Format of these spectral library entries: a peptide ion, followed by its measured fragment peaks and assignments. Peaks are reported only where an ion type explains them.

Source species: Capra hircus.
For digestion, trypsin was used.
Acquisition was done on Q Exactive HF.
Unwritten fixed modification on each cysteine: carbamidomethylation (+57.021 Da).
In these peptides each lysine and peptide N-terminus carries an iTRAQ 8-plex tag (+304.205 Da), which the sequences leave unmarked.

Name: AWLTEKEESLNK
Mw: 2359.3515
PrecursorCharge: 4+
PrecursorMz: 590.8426
productMz: [376.25, 562.33, 451.31, 565.36, 159.09, 102.05, 675.41, 534.33, 758.44, 765.48, 663.39, 669.40, 548.33, 691.39, 678.44]
abundance: [100, 80, 49, 35, 33, 32, 26, 21, 14, 11, 10, 8, 8, 8, 7]
assignment: ["b1", "b2", "y1", "y2", "W immonium", "E immonium", "b3", "a2", "b4-H2O", "y4", "internal TEK", "b6++", "y2-NH3", "internal EKE", "y3"]
Confidence: near certain, 99%